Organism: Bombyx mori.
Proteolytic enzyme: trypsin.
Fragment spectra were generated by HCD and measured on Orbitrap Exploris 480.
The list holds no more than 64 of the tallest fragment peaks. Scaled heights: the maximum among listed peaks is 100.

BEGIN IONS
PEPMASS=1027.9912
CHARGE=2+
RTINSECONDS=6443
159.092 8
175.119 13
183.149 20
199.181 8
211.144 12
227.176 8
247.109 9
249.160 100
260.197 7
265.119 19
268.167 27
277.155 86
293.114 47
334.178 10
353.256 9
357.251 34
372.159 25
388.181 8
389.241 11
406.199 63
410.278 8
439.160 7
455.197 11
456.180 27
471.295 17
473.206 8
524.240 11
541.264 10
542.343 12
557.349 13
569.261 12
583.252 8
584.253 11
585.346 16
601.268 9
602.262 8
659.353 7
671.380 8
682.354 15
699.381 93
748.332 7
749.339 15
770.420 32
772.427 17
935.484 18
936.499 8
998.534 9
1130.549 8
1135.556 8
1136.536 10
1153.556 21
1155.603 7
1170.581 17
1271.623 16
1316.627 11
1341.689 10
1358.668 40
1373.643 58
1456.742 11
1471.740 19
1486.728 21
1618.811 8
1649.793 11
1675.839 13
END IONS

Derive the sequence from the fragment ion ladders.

In neutral form, the 2+ precursor at m/z 1027.9912 has a mass of 2053.968 Da.

Series: y; read from: C-terminus; start: water plus a proton (19.018):
y2 260.197: +241.179 = a gap, perhaps K + L/I
y3 357.251: +97.054 = P
y4 471.295: +114.044 = N
y6 671.380: +200.085 = a gap, perhaps A + E
y7 772.427: +101.047 = T
y8 935.484: +163.057 = Y
y? 1153.556: +218.072 = a gap, perhaps A + M(+15.99), or M + S
y? 1316.627: +163.071 = Y
y? 1373.643: +57.016 = G
y? 1486.728: +113.085 = L/I
y? 1649.793: +163.065 = Y
Beyond the last y ion, up to the whole peptide (MH+): 405.18 = an open gap

Take a proton (1.007) as the start and read the b series from the N-terminus:
b2 277.155: +276.148 = a gap, perhaps L/I + Y
b3 406.199: +129.044 = E
b4 569.261: +163.062 = Y
b5 682.354: +113.093 = L/I

The steps fix <276.148>EYLGY<218.072>YT<200.085>NP<241.179>, where a mass stands for residues that they leave open. Mass does not tell L from I, so L stands for either.

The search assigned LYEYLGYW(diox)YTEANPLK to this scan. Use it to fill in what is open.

276.148 Da is LY, whose residues add up to 276.147.
218.072 Da is W(diox), whose residues add up to 218.069.
200.085 Da is EA, whose residues add up to 200.080.
241.179 Da is LK, whose residues add up to 241.179.
The whole peptide comes to 2053.967 Da, against 2053.968 measured.

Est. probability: 0.90
Identified fragments: 260.197: y2 | 357.251: y3 | 471.295: y4 | 671.380: y6 | 772.427: y7 | 935.484: y8 | 1153.556: y9 | 1316.627: y10 | 1373.643: y11 | 1486.728: y12 | 1649.793: y13 | 277.155: b2 | 406.199: b3 | 569.261: b4 | 682.354: b5 | 1135.556: y9-H2O | 1136.536: y9-NH3 | 249.160: a2 | 541.264: a4 | 183.149: int(PL-CO) | 211.144: int(PL) | 247.109: int(YT-H2O) | 265.119: int(YT) | 293.114: int(YE) | 334.178: int(YLG) | 439.160: int(GYW(diox)) | 456.180: int(YEY) | 159.092: imm(W)